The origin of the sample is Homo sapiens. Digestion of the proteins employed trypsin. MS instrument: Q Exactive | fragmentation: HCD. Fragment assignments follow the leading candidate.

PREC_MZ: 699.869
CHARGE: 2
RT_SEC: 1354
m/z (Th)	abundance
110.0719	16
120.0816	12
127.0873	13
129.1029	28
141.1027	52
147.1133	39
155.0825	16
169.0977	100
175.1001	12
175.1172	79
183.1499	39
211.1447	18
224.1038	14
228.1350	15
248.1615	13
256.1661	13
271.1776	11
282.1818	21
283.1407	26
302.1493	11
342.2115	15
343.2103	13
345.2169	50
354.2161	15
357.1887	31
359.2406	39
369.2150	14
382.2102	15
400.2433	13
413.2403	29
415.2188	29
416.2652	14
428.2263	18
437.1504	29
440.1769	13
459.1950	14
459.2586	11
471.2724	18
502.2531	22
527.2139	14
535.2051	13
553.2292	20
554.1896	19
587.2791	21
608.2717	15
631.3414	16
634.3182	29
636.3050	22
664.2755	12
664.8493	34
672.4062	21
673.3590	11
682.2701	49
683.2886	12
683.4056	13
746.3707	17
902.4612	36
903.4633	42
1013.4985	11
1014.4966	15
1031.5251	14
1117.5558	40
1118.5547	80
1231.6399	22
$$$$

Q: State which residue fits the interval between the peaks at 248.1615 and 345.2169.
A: The step is 97.0554; proline (P) has residue mass 97.0528 and matches it.

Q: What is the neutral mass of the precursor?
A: Mass (neutral) 1397.723 Da, computed as (m/z − 1.00728) × 2.

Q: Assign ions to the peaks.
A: {"147.1133": "y1", "248.1615": "y2", "345.2169": "y3", "459.2586": "y4", "631.3414": "y6", "746.3707": "y7", "902.4612": "y9", "1117.5558": "y11", "169.0977": "b2", "282.1818": "b3", "369.2150": "b4", "129.1029": "y1-H2O", "1013.4985": "y10-NH3", "141.1027": "a2", "283.1407": "internal ANP"}

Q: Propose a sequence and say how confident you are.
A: APISQGVDTANPTK - 99%

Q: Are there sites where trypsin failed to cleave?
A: No, none.

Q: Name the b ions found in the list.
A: b2, b3 and b4.

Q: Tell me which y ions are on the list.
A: y1, y2, y3, y4, y6, y7, y9 and y11.